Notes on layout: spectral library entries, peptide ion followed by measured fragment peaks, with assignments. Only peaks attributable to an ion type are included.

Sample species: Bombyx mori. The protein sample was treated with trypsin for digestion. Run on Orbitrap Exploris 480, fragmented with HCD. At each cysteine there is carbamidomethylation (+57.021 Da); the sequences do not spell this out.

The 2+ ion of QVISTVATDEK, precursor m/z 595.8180
Masse 129.103 Int. 656 y1-H2O
Masse 130.087 Int. 287 y1-NH3
Masse 147.113 Int. 646 y1
Masse 200.140 Int. 999 a2
Masse 210.124 Int. 426 b2-H2O
Masse 228.135 Int. 471 b2
Masse 258.145 Int. 255 y2-H2O
Masse 276.156 Int. 330 y2
Masse 288.120 Int. 129 ATD internal
Masse 323.209 Int. 132 b3-H2O
Masse 324.192 Int. 160 b3-NH3
Masse 391.186 Int. 202 y3
Masse 492.232 Int. 327 y4
Masse 563.269 Int. 536 y5
Masse 586.814 Int. 350 precursor-H2O^2
Masse 763.385 Int. 352 y7
Masse 850.418 Int. 856 y8
Masse 897.476 Int. 138 b9-H2O
Masse 963.503 Int. 696 y9
Posterior probability: 99%

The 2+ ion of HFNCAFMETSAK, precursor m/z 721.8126
Masse 218.151 Int. 285 y2
Masse 257.140 Int. 999 a2
Masse 261.092 Int. 102 ME internal
Masse 285.135 Int. 904 b2
Masse 305.184 Int. 298 y3
Masse 346.118 Int. 148 NCA internal
Masse 381.168 Int. 261 b3-H2O
Masse 406.232 Int. 322 y4
Masse 493.186 Int. 132 FNCA internal
Masse 535.276 Int. 184 y5
Masse 630.246 Int. 232 b5
Masse 666.318 Int. 200 y6
Masse 749.323 Int. 90 a6
Masse 777.317 Int. 434 b6
Masse 813.386 Int. 209 y7
Masse 884.425 Int. 166 y8
Masse 908.357 Int. 231 b7
Masse 1037.393 Int. 189 b8
Masse 1044.455 Int. 208 y9
Masse 1158.496 Int. 555 y10
Masse 1305.562 Int. 385 y11
Posterior probability: 99%

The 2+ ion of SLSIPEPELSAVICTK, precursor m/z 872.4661
Masse 173.129 Int. 465 a2
Masse 201.124 Int. 535 b2
Masse 230.151 Int. 115 y2-H2O
Masse 270.146 Int. 811 b3-H2O
Masse 288.156 Int. 469 b3
Masse 340.189 Int. 97 IPE internal
Masse 383.232 Int. 158 b4-H2O
Masse 453.198 Int. 70 PEPE internal
Masse 521.278 Int. 125 y4
Masse 559.301 Int. 285 y10^2
Masse 597.328 Int. 110 PELSAV internal
Masse 620.347 Int. 78 y5
Masse 627.343 Int. 71 b6
Masse 672.353 Int. 94 y12^2
Masse 691.385 Int. 105 y6
Masse 778.413 Int. 213 y7
Masse 863.461 Int. 236 precursor-H2O^2
Masse 891.503 Int. 130 y8
Masse 1117.595 Int. 674 y10
Masse 1343.691 Int. 999 y12
Posterior probability: 99%